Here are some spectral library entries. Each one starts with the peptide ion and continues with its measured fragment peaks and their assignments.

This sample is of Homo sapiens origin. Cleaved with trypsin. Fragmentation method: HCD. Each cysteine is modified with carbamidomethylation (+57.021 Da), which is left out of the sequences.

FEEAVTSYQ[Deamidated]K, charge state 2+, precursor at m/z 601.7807
182.045 [0.218]; 186.091 [0.108]; 197.128 [0.037]; 199.071 [0.052]; 201.123 [0.025] [internal-VT]
232.140 [0.050]; 240.134 [0.052]; 241.081 [0.024]; 244.092 [0.050]; 246.042 [0.047]
246.155 [0.062]; 249.123 [0.860] [a2]; 258.144 [0.040] [y2-18]; 263.069 [0.098]; 276.156 [0.070] [y2]
277.118 [0.599] [b2]; 296.161 [0.096]; 312.120 [0.042]; 334.140 [0.040]; 339.202 [0.024]
367.198 [0.052]; 383.193 [0.061]; 406.160 [0.123] [b3]; 439.220 [0.127] [y3]; 451.752 [0.041]
470.224 [0.043]; 477.197 [0.103] [b4]; 486.261 [0.043]; 488.284 [0.038]; 526.251 [0.215] [y4]
529.230 [0.079]; 533.268 [0.071]; 560.278 [0.039]; 604.312 [0.072]; 605.327 [0.077]
609.291 [0.042] [y5-18]; 627.298 [0.569] [y5]; 659.346 [0.040]; 701.389 [0.040]; 714.403 [0.115]
726.367 [0.293] [y6]; 748.353 [0.113]; 775.361 [0.120]; 776.361 [0.189]; 797.403 [0.422] [y7]
801.432 [0.050]; 802.437 [0.141]; 827.364 [0.047]; 828.354 [0.047]; 829.358 [0.070]
835.394 [0.166]; 902.487 [0.048]; 908.436 [0.142] [y8-18]; 926.445 [1.000] [y8]; 931.486 [0.042]
938.419 [0.138]; 939.421 [0.313]; 960.398 [0.043]; 974.477 [0.042]; 985.478 [0.037]
1037.480 [0.076] [y9-18]; 1047.481 [0.044]; 1055.490 [0.244] [y9]; 1102.544 [0.063]
Match confidence: confident, 99%

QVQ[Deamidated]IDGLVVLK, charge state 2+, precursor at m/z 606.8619
182.129 [0.257]; 183.113 [0.542]; 185.165 [0.046]; 197.128 [0.220]; 199.181 [0.051]
200.139 [0.553] [a2]; 201.123 [0.109] [internal-VQ[Deamidated]-28]; 210.124 [0.145] [b2-18]; 211.108 [0.220] [b2-17]; 215.139 [0.066] [internal-Q[Deamidated]I-28]
219.150 [0.040]; 225.123 [0.051]; 228.134 [0.190] [b2]; 229.117 [0.050] [internal-VQ[Deamidated]]; 242.186 [0.048] [y2-18]
243.134 [0.036] [internal-Q[Deamidated]I]; 247.144 [0.155]; 260.197 [0.368] [y2]; 270.181 [0.043] [internal-GLV]; 286.140 [0.064] [internal-IDG]
308.159 [0.043]; 326.169 [0.050]; 339.167 [0.266] [b3-18]; 340.150 [0.322] [b3-17]; 357.176 [0.152] [b3]
359.265 [0.267] [y3]; 360.226 [0.061]; 369.250 [0.051] [internal-GLVV]; 385.208 [0.195] [internal-DGLV]; 397.173 [0.044]
415.185 [0.040] [internal-Q[Deamidated]IDG]; 425.239 [0.066]; 428.262 [0.207]; 458.335 [0.177] [y4]; 484.278 [0.112]
510.254 [0.060]; 541.346 [0.112]; 567.275 [0.116] [b5-18]; 597.859 [0.845] [prec-18^2]; 609.323 [0.039]
613.324 [0.046]; 624.296 [0.058] [b6-18]; 625.289 [0.037]; 627.327 [0.052]; 628.439 [0.487] [y6]
656.373 [0.051]; 672.350 [0.045]; 721.392 [0.041]; 726.416 [0.060]; 737.385 [0.326] [b7-18]
738.374 [0.047]; 743.466 [1.000] [y7]; 770.416 [0.173]; 771.403 [0.158]; 804.411 [0.264]
836.450 [0.418] [b8-18]; 856.550 [0.390] [y8]; 908.361 [0.037]; 935.520 [0.263] [b9-18]; 967.576 [0.102] [y9-18]
985.588 [0.812] [y9]; 1048.608 [0.040] [b10-18]; 1084.657 [0.049] [y10]; 1085.622 [0.370]
Match confidence: confident, 99%